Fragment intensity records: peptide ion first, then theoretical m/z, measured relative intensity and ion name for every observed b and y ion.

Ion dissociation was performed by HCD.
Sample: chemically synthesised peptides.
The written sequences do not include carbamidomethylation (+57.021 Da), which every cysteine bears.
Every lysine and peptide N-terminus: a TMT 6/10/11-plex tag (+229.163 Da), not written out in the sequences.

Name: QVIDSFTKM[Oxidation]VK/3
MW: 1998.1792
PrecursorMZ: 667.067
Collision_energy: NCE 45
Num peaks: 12
120.081 15 imm F
358.229 100 b1
376.276 41 y1
457.297 52 b2
475.344 17 y2
570.381 19 b3
685.408 53 b4
689.411 9 b8++
772.440 17 b5
919.509 11 b6
1020.556 12 b7
1623.918 4 b10

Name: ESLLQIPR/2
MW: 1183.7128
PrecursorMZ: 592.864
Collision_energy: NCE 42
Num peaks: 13
175.119 54 y1
272.172 95 y2
359.213 47 b1
385.256 15 y3
446.245 45 b2
513.314 11 y4
559.329 100 b3
626.398 11 y5
672.413 85 b4
739.482 8 y6
800.472 77 b5
826.515 28 y7
913.556 8 b6

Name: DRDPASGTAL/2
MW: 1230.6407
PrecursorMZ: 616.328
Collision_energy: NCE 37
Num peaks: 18
132.102 3 y1
203.139 5 y2
304.187 1 y3
345.197 2 b1
361.208 1 y4
392.711 2 b5++
436.227 2 b6++
448.240 1 y5
464.738 4 b7++
515.262 14 b8++
550.780 11 b9++
616.325 100 b3
784.415 1 b5
871.447 1 b6
887.458 1 y9
928.469 1 b7
1029.516 1 b8
1100.553 1 b9